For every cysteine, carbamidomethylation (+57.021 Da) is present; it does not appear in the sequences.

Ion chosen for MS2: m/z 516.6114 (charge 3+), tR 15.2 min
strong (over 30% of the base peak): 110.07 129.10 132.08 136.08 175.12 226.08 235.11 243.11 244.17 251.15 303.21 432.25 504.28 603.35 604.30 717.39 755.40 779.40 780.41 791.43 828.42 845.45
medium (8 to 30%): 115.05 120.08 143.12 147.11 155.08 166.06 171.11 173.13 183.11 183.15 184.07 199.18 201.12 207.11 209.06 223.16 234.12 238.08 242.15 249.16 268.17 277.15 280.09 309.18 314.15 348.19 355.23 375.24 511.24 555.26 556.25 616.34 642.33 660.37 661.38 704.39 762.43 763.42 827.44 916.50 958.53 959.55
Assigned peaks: 604.30 is y5 | 717.39 is y6 | 175.12 is y1 | 845.45 is y7 | 136.08 is immonium Y | 243.11 is b2 | 226.08 is b2-NH3 | 303.21 is y2 | 432.25 is y3 | 828.42 is y7-NH3 | 958.53 is y8 | 348.19 is int. AYL | 314.15 is b3 | 827.44 is y7-H2O | 355.23 is int. LIQ
Candidates, best first:
1. NQAYLIQIGDEKR (0.99)
Modified residues: none | Mass error: +1.3 ppm | Intensity explained: 36% | Cleavages seen: 9 of 12 | Precursor neutral mass: 1546.812 Da

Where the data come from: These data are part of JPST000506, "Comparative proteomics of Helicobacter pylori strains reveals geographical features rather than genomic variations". Recorded for this sample: organism: Helicobacter pylori. The peptides come from proteins digested with trypsin.